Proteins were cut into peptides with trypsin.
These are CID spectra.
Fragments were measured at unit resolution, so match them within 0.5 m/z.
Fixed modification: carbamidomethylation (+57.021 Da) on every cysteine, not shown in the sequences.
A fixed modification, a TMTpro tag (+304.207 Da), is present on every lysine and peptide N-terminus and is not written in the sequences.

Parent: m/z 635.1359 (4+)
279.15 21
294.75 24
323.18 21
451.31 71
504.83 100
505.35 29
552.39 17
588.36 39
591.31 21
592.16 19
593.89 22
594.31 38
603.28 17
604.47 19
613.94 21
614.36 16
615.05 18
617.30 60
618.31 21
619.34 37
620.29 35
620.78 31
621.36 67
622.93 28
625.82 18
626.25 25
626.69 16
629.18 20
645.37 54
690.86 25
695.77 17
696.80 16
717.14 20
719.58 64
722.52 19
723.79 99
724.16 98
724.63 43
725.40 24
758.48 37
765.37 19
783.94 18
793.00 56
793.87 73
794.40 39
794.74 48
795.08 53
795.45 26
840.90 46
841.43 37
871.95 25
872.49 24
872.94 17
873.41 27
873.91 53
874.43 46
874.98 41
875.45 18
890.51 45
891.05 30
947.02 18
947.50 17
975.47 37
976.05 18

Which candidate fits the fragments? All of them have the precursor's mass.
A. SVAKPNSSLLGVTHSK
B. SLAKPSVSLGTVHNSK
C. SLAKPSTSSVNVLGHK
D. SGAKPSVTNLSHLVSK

Result: C, SLAKPSTSSVNVLGHK. Counting the matched b and y ions gives 7 for A, 8 for B, 18 for C and 4 for D.

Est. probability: 0.99
Labelled peaks: y2²⁺ = 294.75, y3²⁺ = 323.18, y1 = 451.31, b4²⁺ = 504.83, b2 = 505.35, y2 = 588.36, y9²⁺ = 622.93, y3 = 645.37, y11²⁺ = 717.14, y4 = 758.48, y12²⁺ = 765.37, b10²⁺ = 783.94, b11²⁺ = 840.90, b12²⁺ = 890.51, b13²⁺ = 947.02, b14²⁺ = 975.47